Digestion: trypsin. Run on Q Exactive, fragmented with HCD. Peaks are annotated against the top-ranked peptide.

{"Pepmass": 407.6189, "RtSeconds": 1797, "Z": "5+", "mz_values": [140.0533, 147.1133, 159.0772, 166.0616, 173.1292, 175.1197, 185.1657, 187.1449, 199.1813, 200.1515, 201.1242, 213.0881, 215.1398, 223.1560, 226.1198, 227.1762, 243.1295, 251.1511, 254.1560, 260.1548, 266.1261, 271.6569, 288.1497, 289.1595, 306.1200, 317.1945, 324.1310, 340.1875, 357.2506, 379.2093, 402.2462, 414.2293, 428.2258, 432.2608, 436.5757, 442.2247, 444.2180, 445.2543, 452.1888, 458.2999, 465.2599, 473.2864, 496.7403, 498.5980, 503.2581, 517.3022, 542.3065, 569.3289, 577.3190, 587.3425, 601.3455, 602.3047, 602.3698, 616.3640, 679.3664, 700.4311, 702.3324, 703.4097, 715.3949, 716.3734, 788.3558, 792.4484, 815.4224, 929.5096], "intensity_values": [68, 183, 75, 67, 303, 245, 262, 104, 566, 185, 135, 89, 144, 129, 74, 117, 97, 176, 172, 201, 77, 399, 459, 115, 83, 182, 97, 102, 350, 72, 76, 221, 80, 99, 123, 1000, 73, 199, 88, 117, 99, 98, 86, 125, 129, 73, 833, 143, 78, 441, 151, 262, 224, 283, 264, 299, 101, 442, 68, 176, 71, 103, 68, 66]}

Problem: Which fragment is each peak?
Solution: 175.1197 = y1, 317.1945 = y3, 445.2543 = y4, 542.3065 = y5, 271.6569 = y5^2, 679.3664 = y6, 340.1875 = y6^2, 792.4484 = y7, 929.5096 = y8, 465.2599 = y8^2, 436.5757 = y11^3, 498.5980 = y13^3, 288.1497 = b2, 442.2247 = b4, 496.7403 = b9^2, 428.2258 = y4-NH3, 577.3190 = y10-NH3^2, 260.1548 = a2, 414.2293 = a4, 306.1200 = internal GEH-H2O, 324.1310 = internal GEH, 379.2093 = internal HQI, 452.1888 = internal GEHQ

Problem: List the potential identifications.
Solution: {"RMPGVGEHQIHIHPQAAR": "99%"}

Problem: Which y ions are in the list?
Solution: y1, y3, y4, y5, y6, y7, y8, y11 and y13.

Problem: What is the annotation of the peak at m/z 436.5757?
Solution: That peak, m/z 436.5757, is y11^3: the last 11 residues (HQIHIHPQAAR), charge 3+.

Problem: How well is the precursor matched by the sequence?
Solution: Against the calculated m/z of 407.6171, the error is +4.5 ppm.